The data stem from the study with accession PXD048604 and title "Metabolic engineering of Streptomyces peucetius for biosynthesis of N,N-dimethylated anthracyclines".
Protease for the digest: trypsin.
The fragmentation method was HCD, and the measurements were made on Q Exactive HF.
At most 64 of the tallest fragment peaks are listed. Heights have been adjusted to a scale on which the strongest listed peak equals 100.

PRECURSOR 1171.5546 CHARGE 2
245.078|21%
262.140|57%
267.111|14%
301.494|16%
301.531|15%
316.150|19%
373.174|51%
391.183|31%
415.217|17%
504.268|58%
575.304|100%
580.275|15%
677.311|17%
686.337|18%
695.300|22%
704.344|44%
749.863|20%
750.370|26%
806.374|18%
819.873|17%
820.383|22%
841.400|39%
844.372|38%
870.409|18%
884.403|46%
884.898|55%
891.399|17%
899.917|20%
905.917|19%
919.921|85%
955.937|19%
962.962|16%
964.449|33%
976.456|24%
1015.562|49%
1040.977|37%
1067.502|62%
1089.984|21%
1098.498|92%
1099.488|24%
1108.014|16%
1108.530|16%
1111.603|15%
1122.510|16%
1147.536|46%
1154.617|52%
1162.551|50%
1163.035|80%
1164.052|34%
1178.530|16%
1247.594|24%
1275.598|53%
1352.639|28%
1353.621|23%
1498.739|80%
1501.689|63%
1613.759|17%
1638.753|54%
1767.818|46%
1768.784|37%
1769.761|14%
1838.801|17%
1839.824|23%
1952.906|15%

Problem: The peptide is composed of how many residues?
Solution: Its length is 20 residues.

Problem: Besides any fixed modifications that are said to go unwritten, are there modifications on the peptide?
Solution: No, nothing to report.

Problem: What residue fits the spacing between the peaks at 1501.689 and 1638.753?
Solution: The difference is 137.064, which corresponds to histidine (H), residue mass 137.059.

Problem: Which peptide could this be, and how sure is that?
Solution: VSLDENADFRQPEHEALEDK 0.99

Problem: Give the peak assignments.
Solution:
y5: 575.304
b19^2: 1098.498
b16^2: 919.921
precursor-NH3^2: 1163.035
y12: 1498.739
b13: 1501.689
y9: 1067.502
y4: 504.268
y2: 262.140
b15^2 isotope: 884.898
b14: 1638.753
b11: 1275.598
y3-H2O: 373.174
precursor-H2O^2: 1162.551
b15^2: 884.403
b15: 1767.818
b10: 1147.536
y6: 704.344
y7: 841.400
b8: 844.372
b18^2: 1040.977
y16^2: 964.449
y3: 391.183
y12^2 isotope: 750.370
b17^2: 976.456
a11: 1247.594
internal-DE: 245.078
b19-NH3^2: 1089.984
y15^2: 899.917
y12^2: 749.863
internal-SLD: 316.150
y16-NH3^2: 955.937
y6-H2O: 686.337
b16: 1838.801
b4: 415.217
y15-NH3^2: 891.399
b14^2: 819.873
y13: 1613.759
y10-NH3: 1178.530
internal-EH: 267.111

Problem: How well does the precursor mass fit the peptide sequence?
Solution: Theoretical m/z = 1171.5484, thus error = +5.3 ppm.

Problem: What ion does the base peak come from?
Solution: m/z 575.304 is identified as y5, representing the last 5 residues (ALEDK), charge 1+.